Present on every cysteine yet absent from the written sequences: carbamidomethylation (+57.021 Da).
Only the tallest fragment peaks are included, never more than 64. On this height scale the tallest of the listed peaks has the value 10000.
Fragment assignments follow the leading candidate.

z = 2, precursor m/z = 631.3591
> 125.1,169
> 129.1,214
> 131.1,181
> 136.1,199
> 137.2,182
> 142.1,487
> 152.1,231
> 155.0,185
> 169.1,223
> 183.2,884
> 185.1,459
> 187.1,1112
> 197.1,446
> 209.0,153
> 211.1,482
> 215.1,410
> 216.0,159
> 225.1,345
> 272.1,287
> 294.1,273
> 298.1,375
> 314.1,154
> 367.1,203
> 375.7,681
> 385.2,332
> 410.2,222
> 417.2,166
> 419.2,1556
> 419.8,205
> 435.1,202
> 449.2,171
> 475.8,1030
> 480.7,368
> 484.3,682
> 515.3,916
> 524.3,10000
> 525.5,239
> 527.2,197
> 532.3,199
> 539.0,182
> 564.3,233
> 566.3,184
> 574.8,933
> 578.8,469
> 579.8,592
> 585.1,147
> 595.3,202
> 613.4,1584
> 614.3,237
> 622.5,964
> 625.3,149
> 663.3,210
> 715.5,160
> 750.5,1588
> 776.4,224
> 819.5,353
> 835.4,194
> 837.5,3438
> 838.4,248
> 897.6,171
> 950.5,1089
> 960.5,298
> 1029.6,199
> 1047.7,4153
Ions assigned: 185.1 (y1); 187.1 (a2); 197.1 (b2-18); 215.1 (b2); 272.1 (y2); 294.1 (b3-18); 385.2 (y3); 419.2 (y7^2); 475.8 (y8^2); 484.3 (y4); 515.3 (y9-18^2); 524.3 (y9^2); 574.8 (y10^2); 595.3 (y5-18); 613.4 (y5); 614.3 (y5 13C); 622.5 (precursor-18^2); 750.5 (y6); 819.5 (y7-18); 837.5 (y7); 838.4 (y7 13C); 950.5 (y8); 1047.7 (y9)
Candidates, best first:
  LTPLSHEVISR(+10) (prob. 99%)
Modifications: a heavy SILAC label on R11
Monoisotopic mass: 1260.7066 Da
Bonds covered: 10 of 10
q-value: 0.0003
Measured neutral mass: 1260.704 Da
Residues the ladder does not order: none

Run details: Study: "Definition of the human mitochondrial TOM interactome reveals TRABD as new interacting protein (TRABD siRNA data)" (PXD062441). Derived from Homo sapiens. The proteins had been digested by trypsin. The measurements used Orbitrap Ascend as the mass spectrometer and HCD for fragmentation. MS2 resolution: low (0.5 m/z tolerance).